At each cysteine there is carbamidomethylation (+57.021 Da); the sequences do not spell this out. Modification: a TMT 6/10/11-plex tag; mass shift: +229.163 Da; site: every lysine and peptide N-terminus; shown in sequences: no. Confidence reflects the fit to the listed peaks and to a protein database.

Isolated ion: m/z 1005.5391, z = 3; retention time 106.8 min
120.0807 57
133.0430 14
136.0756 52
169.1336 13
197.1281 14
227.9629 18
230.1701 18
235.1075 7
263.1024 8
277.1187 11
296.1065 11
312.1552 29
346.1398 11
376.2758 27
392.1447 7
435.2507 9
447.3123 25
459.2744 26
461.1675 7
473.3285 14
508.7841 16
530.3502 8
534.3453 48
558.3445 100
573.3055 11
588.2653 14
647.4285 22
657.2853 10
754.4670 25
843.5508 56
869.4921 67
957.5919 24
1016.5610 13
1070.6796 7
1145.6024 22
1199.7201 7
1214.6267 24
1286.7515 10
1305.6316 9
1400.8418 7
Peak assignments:
- y1 +K, 376.2758
- y2 +A, 447.3123
- y3 +S, 534.3453
- y4 +L, 647.4285
- y6 +PV, 843.5508
- y7 +N, 957.5919
- y8 +I, 1070.6796
- y9 +E, 1199.7201
- y10 +S, 1286.7515
- b3 +AAS, 459.2744
- b4 +V, 558.3445
- b6 +PV, 754.4670
- b7 +D, 869.4921
- b8 +F, 1016.5610
- b9 +E, 1145.6024
- b10 +C, 1305.6316
- a4, 530.3502
- int(VP-CO), 169.1336
- int(VP), 197.1281
- int(DF-CO), 235.1075
- int(DF), 263.1024
- int(FE), 277.1187
- int(PVD), 312.1552
- int(DFE), 392.1447
- int(PVDFE), 588.2653
- immonium F, 120.0807
- immonium C(cam), 133.0430
- immonium Y, 136.0756
- whole tag, 230.1701
Assignment: AASVPVDFECYFLSEINPVLSAK [99%]
Modifications: only the fixed ones | Precursor mass error: +2.6 ppm | Share of listed intensity explained: 84% | Bond coverage: 16 of 22 | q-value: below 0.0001 | Taxon: Drosophila melanogaster | Measured neutral mass: 3013.595 Da | Order not shown by the fragments: A1-S3, P5-V6, Y11-L13, P18-V19

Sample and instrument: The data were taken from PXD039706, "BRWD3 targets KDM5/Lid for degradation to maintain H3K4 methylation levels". The sample was taken from Drosophila melanogaster. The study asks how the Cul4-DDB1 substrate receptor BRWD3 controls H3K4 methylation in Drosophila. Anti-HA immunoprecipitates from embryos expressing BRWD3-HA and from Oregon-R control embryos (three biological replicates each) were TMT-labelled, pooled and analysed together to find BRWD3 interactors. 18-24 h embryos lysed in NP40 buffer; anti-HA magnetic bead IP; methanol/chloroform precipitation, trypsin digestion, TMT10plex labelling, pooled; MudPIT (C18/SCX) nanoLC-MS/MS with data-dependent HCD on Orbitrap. Conditions of this sample: material: embryos; time: 18-24 h after egg laying; extract: anti-HA immunoprecipitation; mixed conditions: BRWD3-HA IP and Oregon-R control IP, 3 replicates each. Proteolysis: trypsin. The instrument was Orbitrap Fusion, and the fragmentation method was HCD.